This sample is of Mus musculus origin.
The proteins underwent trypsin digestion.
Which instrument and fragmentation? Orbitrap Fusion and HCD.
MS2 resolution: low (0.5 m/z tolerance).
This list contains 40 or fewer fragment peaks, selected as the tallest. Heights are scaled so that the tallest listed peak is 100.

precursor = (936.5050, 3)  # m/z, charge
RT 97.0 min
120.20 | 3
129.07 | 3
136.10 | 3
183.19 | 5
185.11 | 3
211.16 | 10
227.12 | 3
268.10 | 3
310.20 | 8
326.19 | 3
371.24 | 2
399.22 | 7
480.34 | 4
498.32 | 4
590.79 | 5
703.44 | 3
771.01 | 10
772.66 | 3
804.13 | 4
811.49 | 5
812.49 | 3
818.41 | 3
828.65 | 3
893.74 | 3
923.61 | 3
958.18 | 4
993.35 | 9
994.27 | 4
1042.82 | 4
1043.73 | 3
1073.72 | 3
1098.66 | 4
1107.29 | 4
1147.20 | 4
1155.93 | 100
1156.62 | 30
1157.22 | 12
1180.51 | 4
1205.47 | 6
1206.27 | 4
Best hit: STPLVPEVAQEIPLTLSVDDFRQPR (prob. 90%)
PTMs: none
Formula: C125H203N33O40
Monoisotopic mass: 2806.4865 Da
Matched intensity: 56%
Bonds covered: 9 of 24
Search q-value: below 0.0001
Organism: Mus musculus
Residues the ladder does not order: S1-L4, A9-Q10, E11-I12, P13-D19, F21-R25
Annotated peaks:
120.20 | 3 F immonium
129.07 | 3 none
136.10 | 3 none
183.19 | 5 none
185.11 | 3 none
211.16 | 10 none
227.12 | 3 none
268.10 | 3 b3-H2O
310.20 | 8 none
326.19 | 3 none
371.24 | 2 a4
399.22 | 7 b4
480.34 | 4 b5-H2O
498.32 | 4 b5
590.79 | 5 none
703.44 | 3 y5
771.01 | 10 y20+++
772.66 | 3 y13++
804.13 | 4 none
811.49 | 5 none
812.49 | 3 none
818.41 | 3 y6
828.65 | 3 none
893.74 | 3 y15++
923.61 | 3 none
958.18 | 4 none
993.35 | 9 y17++
994.27 | 4 none
1042.82 | 4 y18++
1043.73 | 3 none
1073.72 | 3 none
1098.66 | 4 none
1107.29 | 4 y19++
1147.20 | 4 none
1155.93 | 100 y20++
1156.62 | 30 none
1157.22 | 12 none
1180.51 | 4 none
1205.47 | 6 y21++
1206.27 | 4 none